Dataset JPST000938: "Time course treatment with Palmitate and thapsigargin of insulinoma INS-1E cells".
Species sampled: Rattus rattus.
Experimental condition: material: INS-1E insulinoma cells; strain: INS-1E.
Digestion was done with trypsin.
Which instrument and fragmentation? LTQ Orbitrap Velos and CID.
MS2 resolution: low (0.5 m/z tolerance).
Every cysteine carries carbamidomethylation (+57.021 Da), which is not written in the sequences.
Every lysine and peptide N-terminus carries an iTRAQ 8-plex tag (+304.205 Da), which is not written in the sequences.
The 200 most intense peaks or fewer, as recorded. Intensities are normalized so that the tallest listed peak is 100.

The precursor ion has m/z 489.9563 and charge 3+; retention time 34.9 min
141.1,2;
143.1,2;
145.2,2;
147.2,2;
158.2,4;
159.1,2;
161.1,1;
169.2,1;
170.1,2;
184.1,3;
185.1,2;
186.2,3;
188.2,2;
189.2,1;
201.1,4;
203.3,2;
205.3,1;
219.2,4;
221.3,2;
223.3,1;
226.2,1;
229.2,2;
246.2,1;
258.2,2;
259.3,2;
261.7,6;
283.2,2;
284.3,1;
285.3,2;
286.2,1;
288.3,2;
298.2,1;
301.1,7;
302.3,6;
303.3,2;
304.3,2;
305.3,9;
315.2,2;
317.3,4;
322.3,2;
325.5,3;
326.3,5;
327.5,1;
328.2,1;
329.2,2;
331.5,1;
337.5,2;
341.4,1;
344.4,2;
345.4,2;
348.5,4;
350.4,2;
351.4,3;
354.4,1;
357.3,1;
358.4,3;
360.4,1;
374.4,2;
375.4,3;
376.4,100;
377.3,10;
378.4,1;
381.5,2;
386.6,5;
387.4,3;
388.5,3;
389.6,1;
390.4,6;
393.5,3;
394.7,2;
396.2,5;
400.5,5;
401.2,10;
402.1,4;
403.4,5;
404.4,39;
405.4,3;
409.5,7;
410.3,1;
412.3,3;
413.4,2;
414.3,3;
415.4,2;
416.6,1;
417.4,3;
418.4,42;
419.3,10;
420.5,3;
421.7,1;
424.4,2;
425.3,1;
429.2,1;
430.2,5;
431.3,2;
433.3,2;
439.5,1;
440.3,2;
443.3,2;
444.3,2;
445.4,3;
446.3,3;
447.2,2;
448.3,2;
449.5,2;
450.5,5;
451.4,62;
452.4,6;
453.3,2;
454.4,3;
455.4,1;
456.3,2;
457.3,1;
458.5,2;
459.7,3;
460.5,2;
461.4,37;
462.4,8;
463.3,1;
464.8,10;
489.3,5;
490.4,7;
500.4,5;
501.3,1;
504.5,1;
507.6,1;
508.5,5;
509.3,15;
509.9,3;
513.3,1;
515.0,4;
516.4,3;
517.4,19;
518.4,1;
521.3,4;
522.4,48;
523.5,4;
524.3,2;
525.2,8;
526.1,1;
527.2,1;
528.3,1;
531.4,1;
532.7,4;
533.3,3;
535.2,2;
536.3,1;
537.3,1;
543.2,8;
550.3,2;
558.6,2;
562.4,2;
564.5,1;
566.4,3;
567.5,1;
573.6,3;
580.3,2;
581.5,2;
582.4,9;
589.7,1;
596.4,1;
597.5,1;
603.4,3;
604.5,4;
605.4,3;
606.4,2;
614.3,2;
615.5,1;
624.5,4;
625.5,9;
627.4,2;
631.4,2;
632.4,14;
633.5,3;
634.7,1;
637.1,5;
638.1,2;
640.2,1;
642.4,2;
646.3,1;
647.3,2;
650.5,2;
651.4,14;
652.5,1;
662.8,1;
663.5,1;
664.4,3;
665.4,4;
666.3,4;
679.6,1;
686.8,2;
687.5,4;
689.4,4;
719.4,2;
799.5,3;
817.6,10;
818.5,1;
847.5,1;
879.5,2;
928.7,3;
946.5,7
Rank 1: VLDGQEAK
Estimated confidence: near certain, 99%
Modified residues: only the fixed ones; Elemental formula: C50[13C]14H110N16[15N]2O20; Precursor mass error: -5.7 ppm; Intensity explained: 39%; Cleavages seen: 7 of 7; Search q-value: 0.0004; Protein: Methylglutaconyl-CoA hydratase, mitochondrial (Auh, F1LU71)
Explained peaks: 451.4: y1 | 522.4: y2 | 651.4: y3 | 404.4: b1 | 517.4: b2 | 632.4: b3 | 689.4: b4 | 817.6: b5 | 946.5: b6 | 509.3: b7++ | 464.8: b6-H2O++ | 376.4: a1 | 604.5: a3 | 405.4: b1 M+1 | 452.4: y1 M+1 | 518.4: b2 M+1 | 523.5: y2 M+1 | 652.5: y3 M+1 | 818.5: b5 M+1